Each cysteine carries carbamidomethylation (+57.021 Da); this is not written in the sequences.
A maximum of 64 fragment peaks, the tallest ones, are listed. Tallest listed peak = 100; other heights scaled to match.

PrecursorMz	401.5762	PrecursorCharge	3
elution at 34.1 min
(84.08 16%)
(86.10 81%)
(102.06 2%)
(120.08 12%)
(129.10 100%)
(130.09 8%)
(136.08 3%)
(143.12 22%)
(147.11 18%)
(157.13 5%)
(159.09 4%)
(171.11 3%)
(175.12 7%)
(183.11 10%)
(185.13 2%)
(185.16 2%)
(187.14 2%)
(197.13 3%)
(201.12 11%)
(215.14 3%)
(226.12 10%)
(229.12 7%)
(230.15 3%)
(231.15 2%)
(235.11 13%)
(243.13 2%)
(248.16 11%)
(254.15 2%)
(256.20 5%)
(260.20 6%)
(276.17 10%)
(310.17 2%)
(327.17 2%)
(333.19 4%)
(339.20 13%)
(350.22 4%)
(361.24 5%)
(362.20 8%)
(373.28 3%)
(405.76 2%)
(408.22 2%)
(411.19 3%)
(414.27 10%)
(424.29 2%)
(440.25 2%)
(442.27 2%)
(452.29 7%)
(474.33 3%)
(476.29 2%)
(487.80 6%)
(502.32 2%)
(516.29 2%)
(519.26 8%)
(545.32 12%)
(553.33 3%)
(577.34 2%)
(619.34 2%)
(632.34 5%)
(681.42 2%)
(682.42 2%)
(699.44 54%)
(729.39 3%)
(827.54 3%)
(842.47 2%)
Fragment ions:
147.11 y1
248.16 y2
361.24 y3
474.33 y4
699.44 y6
350.22 y6++
827.54 y7
414.27 y7++
487.80 y8++
545.32 y9++
229.12 b2
729.39 b6
842.47 b7
129.10 y1-H2O
130.09 y1-NH3
230.15 y2-H2O
681.42 y6-H2O
682.42 y6-NH3
405.76 y7-NH3++
201.12 a2
187.14 internal IT-CO
197.13 internal IT-H2O
215.14 internal IT
226.12 internal PQ
276.17 internal FK
339.20 internal PQI
452.29 internal PQII
553.33 internal PQIIT
84.08 imm(K-NH3)
86.10 imm(L/I)
120.08 imm(F)
Peptide call: LDFKPQIITK
ID confidence: secure
Other contenders: none
Molecular formula: C57H95N13O15; Theoretical neutral mass: 1201.7071 Da; Error: -0.2 ppm; Share of listed intensity explained: 75%; Backbone bonds with an ion: 8 of 9; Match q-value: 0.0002; Protein: Beta-ureidopropionase (PSYICH_LOCUS9571, A0A9P0GEC2); Protein's organism: Psylliodes chrysocephalus

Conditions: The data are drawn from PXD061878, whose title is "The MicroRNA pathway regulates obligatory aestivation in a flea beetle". Organism(s): Psylliodes chrysocephalus. Recorded for this sample: material: whole body, adult females (pool of 4). Digestion protease: trypsin. Fragmentation: HCD; instrument: Q Exactive.